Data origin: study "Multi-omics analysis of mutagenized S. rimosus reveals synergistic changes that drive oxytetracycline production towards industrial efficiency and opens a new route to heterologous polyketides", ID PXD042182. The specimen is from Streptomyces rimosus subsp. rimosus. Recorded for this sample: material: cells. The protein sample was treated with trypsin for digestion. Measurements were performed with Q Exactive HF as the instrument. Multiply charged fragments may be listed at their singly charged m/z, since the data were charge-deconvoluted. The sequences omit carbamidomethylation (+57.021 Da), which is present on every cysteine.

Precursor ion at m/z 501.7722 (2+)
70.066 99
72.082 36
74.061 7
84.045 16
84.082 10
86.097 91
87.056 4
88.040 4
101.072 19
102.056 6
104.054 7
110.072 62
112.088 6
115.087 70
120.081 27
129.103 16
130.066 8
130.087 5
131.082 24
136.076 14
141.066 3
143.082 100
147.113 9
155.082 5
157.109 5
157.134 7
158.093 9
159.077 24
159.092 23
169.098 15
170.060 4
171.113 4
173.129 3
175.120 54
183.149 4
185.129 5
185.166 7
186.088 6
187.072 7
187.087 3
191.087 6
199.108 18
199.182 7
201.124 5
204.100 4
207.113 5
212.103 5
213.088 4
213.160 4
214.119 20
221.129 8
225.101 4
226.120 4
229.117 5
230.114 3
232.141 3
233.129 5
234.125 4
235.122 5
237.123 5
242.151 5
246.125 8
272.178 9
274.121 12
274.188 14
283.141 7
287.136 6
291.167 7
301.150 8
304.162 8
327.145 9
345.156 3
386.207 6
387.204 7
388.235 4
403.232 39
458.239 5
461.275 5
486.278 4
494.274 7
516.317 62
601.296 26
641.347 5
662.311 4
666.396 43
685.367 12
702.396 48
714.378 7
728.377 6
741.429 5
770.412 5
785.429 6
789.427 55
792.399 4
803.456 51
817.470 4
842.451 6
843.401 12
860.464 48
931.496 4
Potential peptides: {"AAASWIVER": "99%"}
PTMs: none
Chemical formula: C45H71N13O13
Error: +0.4 ppm
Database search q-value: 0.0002
Protein: Squalene--hopene cyclase (shc1, A0ABY3YUN0)
Protein positions: 274-282
Taxon: Streptomyces rimosus
Precursor neutral mass: 1001.530 Da
Stretches of unproven order: none
Annotation:
imm. V	72.08
imm. E-H2O	84.05
imm. L/I	86.10
imm. E	102.06
imm. R-NH3	112.09
a2	115.09
int AS-CO	131.08
int AS-H2O	141.07
b2	143.08
y1-H2O	157.11
y1-NH3	158.09
int AS	159.08
imm. W	159.09
y1	175.12
int IV-CO	185.17
int VE-CO	201.12
int AAS-H2O	212.10
int IV	213.16
b3	214.12
int VE	229.12
int AAS	230.11
int SW-CO	246.13
int SW	274.12
b4-H2O	283.14
y2-NH3	287.14
b4	301.15
y2	304.16
int ASW-H2O	327.15
int ASW	345.16
y3-NH3	386.21
int SWI	387.20
y3	403.23
int ASWI	458.24
y4	516.32
y5-NH3	685.37
y5	702.40
y6	789.43
y7-H2O	842.45
y7	860.46
y8	931.50